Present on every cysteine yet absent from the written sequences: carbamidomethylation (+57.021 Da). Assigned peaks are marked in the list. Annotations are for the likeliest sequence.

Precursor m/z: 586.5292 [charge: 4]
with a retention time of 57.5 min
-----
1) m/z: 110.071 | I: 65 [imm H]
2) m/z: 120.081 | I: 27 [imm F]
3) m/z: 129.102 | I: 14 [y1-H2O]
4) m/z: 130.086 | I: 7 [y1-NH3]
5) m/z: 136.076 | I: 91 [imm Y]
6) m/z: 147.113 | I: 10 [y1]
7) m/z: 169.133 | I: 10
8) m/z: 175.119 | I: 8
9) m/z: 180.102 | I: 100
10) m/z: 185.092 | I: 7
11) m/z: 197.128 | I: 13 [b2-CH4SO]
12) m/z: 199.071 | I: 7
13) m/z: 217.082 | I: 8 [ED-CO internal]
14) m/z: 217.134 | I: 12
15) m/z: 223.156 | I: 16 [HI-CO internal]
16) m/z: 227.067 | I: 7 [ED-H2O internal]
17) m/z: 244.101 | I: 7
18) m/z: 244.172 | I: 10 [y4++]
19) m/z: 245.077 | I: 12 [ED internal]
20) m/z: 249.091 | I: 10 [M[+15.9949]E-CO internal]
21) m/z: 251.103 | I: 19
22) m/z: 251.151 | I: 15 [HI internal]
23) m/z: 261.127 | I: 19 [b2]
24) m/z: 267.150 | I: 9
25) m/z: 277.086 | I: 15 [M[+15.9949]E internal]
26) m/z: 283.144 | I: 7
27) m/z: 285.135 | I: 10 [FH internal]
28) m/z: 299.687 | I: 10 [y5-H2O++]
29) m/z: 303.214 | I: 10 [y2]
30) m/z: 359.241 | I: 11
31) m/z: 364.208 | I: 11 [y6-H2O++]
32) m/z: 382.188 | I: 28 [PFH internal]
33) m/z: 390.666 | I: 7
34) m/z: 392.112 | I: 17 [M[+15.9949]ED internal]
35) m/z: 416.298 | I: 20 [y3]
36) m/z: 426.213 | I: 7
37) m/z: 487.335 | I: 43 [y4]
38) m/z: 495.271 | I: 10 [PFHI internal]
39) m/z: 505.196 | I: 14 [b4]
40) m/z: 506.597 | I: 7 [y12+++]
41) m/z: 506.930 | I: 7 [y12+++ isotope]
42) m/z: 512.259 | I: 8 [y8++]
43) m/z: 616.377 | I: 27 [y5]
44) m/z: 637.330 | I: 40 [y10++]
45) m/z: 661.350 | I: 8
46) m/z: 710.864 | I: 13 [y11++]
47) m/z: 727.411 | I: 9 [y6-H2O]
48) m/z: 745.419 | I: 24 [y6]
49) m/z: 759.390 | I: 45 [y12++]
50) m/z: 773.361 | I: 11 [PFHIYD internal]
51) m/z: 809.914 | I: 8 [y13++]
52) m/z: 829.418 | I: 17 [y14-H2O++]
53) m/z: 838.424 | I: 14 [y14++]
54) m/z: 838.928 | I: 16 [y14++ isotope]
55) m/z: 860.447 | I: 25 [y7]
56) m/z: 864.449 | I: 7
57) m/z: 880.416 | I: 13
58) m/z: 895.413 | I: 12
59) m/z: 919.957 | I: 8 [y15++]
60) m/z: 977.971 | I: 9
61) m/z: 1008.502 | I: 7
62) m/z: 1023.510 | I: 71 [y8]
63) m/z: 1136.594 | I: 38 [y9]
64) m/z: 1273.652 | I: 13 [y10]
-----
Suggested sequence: IM[+15.9949]EDYGTPFHIYDEEAIRK - very high, 99%
Precursor mass error: -0.5 ppm
Matched intensity: 78%
Backbone bonds with an ion: 16 of 18
Neutral mass: 2342.088 Da
Stretches of unproven order: I1-M2, E3-D4

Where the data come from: Proteolysis: trypsin. MS/MS on Orbitrap Exploris 480, fragmentation by HCD.